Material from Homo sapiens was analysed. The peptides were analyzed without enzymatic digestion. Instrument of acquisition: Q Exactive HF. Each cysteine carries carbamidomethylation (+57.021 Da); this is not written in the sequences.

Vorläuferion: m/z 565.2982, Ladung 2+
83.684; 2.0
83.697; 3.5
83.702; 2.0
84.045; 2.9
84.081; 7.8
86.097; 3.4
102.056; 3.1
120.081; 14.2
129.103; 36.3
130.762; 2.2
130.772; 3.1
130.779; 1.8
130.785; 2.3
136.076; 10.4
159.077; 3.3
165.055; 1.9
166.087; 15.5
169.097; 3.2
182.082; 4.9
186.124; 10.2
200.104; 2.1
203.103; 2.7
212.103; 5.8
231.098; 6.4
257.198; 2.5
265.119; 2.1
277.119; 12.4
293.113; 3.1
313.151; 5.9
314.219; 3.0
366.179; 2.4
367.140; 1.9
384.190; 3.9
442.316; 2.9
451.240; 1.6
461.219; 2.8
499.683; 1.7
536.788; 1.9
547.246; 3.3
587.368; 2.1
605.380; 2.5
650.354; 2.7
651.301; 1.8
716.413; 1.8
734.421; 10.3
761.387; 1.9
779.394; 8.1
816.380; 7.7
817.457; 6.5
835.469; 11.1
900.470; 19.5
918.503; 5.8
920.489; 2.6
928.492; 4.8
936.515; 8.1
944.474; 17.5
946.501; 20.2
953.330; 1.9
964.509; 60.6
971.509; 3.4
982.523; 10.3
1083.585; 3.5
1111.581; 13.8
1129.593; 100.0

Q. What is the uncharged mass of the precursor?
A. 1128.582 Da, found by subtracting 1.00728 from the m/z and multiplying the difference by 2.

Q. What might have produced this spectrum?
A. GKKKYETEF (confidence 99%)

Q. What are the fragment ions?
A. {"prec": 1129.593, "b8": 964.509, "b8-H2O": 946.501, "y7": 944.474, "y1": 166.087, "imm. F": 120.081, "y2-H2O": 277.119, "b7": 835.469, "imm. Y": 136.076, "b6": 734.421, "b2": 186.124, "a8": 936.515, "imm. K-NH3": 84.081, "y6": 816.380, "b7-H2O": 817.457, "internal-ET": 231.098, "b2-NH3": 169.097, "internal-YE": 293.113, "imm. E": 102.056, "b3": 314.219, "imm. E-H2O": 84.045, "b4": 442.316, "internal-ET-CO": 203.103, "b5": 605.380, "internal-KK": 257.198, "internal-YE-CO": 265.119, "b5-H2O": 587.368, "y8++": 536.788, "b6-H2O": 716.413}

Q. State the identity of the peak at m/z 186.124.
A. That peak, m/z 186.124, is b2: the first 2 residues (GK), charge 1+.

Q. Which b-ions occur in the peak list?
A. b2, b3, b4, b5, b6, b7 and b8.

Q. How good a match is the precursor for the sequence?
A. theoretical_mz=565.2980; error=+0.3 ppm.

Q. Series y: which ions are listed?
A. y1, y6, y7 and y8.